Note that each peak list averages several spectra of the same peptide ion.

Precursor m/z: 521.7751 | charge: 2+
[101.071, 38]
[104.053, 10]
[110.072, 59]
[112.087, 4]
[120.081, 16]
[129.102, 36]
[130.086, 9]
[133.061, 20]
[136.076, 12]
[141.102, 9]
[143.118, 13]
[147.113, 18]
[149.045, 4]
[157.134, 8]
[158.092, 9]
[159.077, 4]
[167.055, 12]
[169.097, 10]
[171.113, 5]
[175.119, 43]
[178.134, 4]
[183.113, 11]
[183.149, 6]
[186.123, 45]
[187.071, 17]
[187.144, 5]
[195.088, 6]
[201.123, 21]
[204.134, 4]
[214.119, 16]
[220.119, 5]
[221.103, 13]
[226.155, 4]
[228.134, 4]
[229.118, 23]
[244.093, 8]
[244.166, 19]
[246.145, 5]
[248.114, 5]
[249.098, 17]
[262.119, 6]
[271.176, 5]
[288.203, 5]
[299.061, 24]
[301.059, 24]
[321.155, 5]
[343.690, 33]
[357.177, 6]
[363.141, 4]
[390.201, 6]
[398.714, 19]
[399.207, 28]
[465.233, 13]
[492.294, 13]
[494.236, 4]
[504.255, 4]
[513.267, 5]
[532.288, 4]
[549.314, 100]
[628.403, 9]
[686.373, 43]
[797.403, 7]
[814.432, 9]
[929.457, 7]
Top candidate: LDQHGGFIR, probability 99%
Elemental formula: C46H71N15O13
Theoretical neutral mass: 1041.5356 Da
Bonds covered: 7 of 8
From protein: N-acetylmuramic acid 6-phosphate etherase (murQ, P76535)
Species: Escherichia coli
Residues the ladder does not order: G6-F7
Marked peaks: 101.071 = Imm-Q; 110.072 = Imm-H; 112.087 = Imm-R-NH3; 120.081 = Imm-F; 158.092 = y1-NH3; 175.119 = y1; 195.088 = internal-HG; 201.123 = a2; 229.118 = b2; 244.093 = internal-DQ; 262.119 = internal-GGF; 271.176 = y2-NH3; 288.203 = y2; 343.690 = y6 2+; 357.177 = b3; 399.207 = y7-NH3 2+; 465.233 = y8 2+; 492.294 = y4; 494.236 = b4; 532.288 = y5-NH3; 549.314 = y5; 686.373 = y6; 797.403 = y7-NH3; 814.432 = y7; 929.457 = y8

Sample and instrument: Organism(s): Escherichia coli. The fragments were produced by HCD.